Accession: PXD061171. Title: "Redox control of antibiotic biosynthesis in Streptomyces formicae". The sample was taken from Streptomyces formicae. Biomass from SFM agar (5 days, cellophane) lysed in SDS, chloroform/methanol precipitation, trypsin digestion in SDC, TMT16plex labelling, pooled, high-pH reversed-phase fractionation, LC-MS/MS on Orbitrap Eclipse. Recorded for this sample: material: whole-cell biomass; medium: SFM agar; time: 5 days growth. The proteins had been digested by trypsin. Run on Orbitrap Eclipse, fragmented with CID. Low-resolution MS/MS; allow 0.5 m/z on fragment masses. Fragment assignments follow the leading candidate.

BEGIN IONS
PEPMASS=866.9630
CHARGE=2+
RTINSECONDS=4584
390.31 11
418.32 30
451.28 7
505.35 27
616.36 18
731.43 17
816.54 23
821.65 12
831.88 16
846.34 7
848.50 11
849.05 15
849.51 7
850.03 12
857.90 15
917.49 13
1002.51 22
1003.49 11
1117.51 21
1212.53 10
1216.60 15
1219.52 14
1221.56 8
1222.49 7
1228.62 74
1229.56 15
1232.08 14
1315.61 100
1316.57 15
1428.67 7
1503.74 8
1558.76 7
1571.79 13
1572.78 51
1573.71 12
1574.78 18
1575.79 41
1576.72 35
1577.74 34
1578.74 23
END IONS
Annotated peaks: 390.31: a1, 418.32: b1 or y3, 505.35: b2, 616.36: y5, 731.43: b4, 816.54: y7, 857.90: parent-H2O^2+, 917.49: b6, 1002.51: y9, 1003.49: y9 isotope, 1117.51: b8, 1216.60: b9, 1228.62: y11, 1229.56: y11 isotope, 1315.61: y12, 1316.57: y12 isotope, 1558.76: b12
Proposed peptides:
* (+304.21)-LSPEGEAEVVWGR [99%]
Explained intensity: 53%
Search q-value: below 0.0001
Observed mass: 1731.911 Da
Order not shown by the fragments: P3-E4, G5-E6, A7-E8, V10-G12